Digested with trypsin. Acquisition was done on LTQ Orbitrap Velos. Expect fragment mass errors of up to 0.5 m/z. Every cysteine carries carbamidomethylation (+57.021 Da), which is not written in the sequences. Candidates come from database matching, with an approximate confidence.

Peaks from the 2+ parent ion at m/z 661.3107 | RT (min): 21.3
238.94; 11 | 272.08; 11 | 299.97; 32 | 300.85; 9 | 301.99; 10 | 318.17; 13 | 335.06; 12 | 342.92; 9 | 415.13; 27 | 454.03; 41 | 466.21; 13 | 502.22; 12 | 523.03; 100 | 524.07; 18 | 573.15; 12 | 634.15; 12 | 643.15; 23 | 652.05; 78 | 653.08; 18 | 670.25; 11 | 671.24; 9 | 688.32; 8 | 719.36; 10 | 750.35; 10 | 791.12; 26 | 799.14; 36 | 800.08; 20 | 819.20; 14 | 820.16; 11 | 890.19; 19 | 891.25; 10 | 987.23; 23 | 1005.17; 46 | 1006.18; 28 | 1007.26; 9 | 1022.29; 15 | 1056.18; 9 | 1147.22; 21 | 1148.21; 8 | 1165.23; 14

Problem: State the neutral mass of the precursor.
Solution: Neutral mass = 2 × (m/z − 1.00728) = 1320.607 Da.

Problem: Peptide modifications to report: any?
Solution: No, none to report.

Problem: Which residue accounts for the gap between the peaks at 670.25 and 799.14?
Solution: The distance between the peaks is 128.89, which fits the residue mass of glutamate (E), 129.04.

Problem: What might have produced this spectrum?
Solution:
  LWDVREGMCR (prob. 0.99)

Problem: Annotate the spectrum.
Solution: 272.08 (a2), 299.97 (b2), 335.06 (y2), 415.13 (b3), 454.03 (y7^2), 466.21 (y3), 523.03 (y4), 524.07 (y4+i), 634.15 (y5-H2O), 670.25 (b5), 791.12 (y6-NH3), 799.14 (b6), 800.08 (b6+i), 890.19 (y7-NH3), 891.25 (y7-NH3+i), 987.23 (b8), 1005.17 (y8-NH3), 1006.18 (y8-NH3+i), 1022.29 (y8), 1147.22 (b9), 1148.21 (b9+i)

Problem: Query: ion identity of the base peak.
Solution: The ion at m/z 523.03 is y4, corresponding to the last 4 residues (GMCR), charge 1+.

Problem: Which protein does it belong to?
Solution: Guanine nucleotide-binding protein G(I)/G(S)/G(T) subunit beta-1 (Gnb1, P62874), residues 210 to 219.

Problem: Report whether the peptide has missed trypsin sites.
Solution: 1; cleavage was missed after R5.

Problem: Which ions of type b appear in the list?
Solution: b2, b3, b5, b6, b8 and b9.